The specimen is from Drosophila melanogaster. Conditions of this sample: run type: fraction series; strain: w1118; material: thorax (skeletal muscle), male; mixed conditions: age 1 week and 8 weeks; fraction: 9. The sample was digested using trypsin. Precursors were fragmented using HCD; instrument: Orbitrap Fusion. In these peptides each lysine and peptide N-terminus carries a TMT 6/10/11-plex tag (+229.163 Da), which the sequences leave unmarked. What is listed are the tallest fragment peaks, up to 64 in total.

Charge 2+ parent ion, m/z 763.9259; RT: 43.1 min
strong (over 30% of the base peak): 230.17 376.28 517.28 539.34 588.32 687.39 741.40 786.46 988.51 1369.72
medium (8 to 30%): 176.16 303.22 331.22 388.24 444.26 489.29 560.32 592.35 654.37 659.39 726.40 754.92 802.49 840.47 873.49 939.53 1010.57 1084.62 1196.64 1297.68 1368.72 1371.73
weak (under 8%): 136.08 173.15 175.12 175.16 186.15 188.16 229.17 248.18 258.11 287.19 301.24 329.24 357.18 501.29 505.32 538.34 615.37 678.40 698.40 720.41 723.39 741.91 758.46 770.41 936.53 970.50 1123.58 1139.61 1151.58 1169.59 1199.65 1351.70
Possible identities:
  TGEAVVSDYK 99%
Modifications: only the fixed ones; Share of listed intensity explained: 74%; Bonds covered: 9 of 9; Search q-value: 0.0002
Assignments: imm(Y) 136.08, intact tag 230.17, int. GEA 258.11, a1 303.22, b1 331.22, int. GEAV 357.18, y1 376.28, b2 388.24, a3 489.29, b3 517.28, y2 539.34, a4 560.32, b4 588.32, y3 654.37, a5 659.39, b5 687.39, y4-H2O 723.39, y4 741.40, parent-H2O^2 754.92, a6 758.46, b6 786.46, y5 840.47, b7 873.49, y6 939.53, b8-H2O 970.50, b8 988.51, y7 1010.57, a9 1123.58, y8 1139.61, b9 1151.58, y9 1196.64
Likely co-fragmented peptide: VDGPQPISEK, charge 2, m/z 764.44; its peaks: b2 444.26, b3 501.29, y2 505.32, y3 592.35, b5 726.40, y5 802.49, b7 936.53, y8 1084.62, y9 1199.65